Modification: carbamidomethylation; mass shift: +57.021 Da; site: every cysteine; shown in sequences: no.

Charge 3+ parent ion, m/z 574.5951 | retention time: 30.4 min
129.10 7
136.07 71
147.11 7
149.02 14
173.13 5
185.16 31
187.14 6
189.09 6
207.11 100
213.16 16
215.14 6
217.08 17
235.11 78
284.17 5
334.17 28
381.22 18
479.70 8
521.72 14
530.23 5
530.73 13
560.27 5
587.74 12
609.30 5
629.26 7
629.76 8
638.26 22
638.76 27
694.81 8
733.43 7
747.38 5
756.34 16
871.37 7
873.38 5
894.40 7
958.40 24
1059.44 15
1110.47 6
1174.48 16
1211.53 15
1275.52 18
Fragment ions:
m/z 147.11: y1
m/z 284.17: y2
m/z 381.22: y3
m/z 609.30: y5
m/z 756.34: y6
m/z 871.37: y7
m/z 958.40: y8
m/z 479.70: y8^2
m/z 1059.44: y9
m/z 530.23: y9^2
m/z 1174.48: y10
m/z 587.74: y10^2
m/z 1275.52: y11
m/z 638.26: y11^2
m/z 694.81: y12^2
m/z 235.11: b2
m/z 334.17: b3
m/z 129.10: y1-18
m/z 894.40: y8-64
m/z 521.72: y9-17^2
m/z 1110.47: y10-64
m/z 1211.53: y11-64
m/z 629.26: y11-18^2
m/z 207.11: a2
m/z 185.16: int VI-28
m/z 187.14: int IT-28
m/z 189.09: int TS
m/z 213.16: int VI
m/z 215.14: int IT
m/z 217.08: int TD
m/z 136.07: Imm-Y
m/z 629.76: y11-18^2 M+1
m/z 638.76: y11^2 M+1
Proposed peptide: AYVITDTSDM(ox)NNPHK
Conf.: 99%
Modifications: oxidation on M10
Precursor error: -5.3 ppm
Intensity explained: 92%
Precursor neutral mass: 1720.763 Da
Order not fixed by the main ion series: A1-Y2

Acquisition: Protein cleavage by trypsin. Which instrument and fragmentation? Q Exactive and HCD.